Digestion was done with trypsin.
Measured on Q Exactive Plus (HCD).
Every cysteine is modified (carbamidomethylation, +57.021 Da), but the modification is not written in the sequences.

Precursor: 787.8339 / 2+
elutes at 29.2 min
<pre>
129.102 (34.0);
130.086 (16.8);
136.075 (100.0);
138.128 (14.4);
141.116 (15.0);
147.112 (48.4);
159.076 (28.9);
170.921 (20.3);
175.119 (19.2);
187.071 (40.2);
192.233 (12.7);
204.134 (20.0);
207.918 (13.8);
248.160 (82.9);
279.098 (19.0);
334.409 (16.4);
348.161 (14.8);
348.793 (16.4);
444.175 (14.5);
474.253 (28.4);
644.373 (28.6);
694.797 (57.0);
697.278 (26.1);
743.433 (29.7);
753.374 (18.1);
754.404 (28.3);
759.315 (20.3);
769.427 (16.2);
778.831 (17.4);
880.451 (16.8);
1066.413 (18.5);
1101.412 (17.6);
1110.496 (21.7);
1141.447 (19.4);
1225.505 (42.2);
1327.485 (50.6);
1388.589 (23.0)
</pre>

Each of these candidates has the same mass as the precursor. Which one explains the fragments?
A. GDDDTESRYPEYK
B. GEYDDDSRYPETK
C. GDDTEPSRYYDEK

Answer: B (GEYDDDSRYPETK).

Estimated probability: 0.99
Assigned peaks: y_1 = 147.112; y_2 = 248.160; y_4 = 474.253; y_7 = 880.451; y_9 = 1110.496; y_10 = 1225.505; y_11 = 1388.589; y_11++ = 694.797; y_12++ = 759.315; b_2 = 187.071; b_9 = 1101.412; b_11 = 1327.485; y_1-H2O = 129.102; y_1-NH3 = 130.086; a_2 = 159.076; precursor-H2O++ = 778.831; int YD = 279.098; Y immonium = 136.075